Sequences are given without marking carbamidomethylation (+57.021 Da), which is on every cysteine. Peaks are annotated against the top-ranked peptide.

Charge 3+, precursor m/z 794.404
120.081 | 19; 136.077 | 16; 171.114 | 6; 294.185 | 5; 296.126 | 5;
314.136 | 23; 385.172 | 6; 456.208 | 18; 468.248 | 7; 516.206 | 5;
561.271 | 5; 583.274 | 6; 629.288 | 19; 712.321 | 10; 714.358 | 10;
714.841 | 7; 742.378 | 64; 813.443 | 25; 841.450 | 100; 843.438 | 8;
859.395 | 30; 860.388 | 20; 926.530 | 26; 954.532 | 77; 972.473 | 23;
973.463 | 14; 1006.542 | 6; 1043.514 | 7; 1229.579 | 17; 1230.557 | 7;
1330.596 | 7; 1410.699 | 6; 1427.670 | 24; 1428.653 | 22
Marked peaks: imm(F) (120.081); y2 (294.185); int(PTD-H2O) (296.126); int(PTD) (314.136); int(PTDA) (385.172); y4 (468.248); b4 (516.206); y5 (583.274); b5 (629.288); y6 (712.321); b6 (742.378); b7 (841.450); y7 (859.395); b8 (954.532); y8 (972.473); y9 (1043.514); y11 (1229.579); y12 (1330.596); y13 (1427.670)
Suggested sequence: RDEDLLVLPTDAAIFEDSSFK
Estimated confidence: very high
PTMs: none
Order taken from the database: R1-D4, D11-A12, F20-K21

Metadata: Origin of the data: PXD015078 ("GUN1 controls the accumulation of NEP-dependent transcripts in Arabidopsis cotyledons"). Species sampled: Arabidopsis thaliana. Sample details: strain: Col-0; genotype: wild type; material: seedlings (cotyledons); treatment: lincomycin; time: 6 days after sowing; extract: soluble protein fraction. enzyme=trypsin. Mass spectrometer: Q Exactive.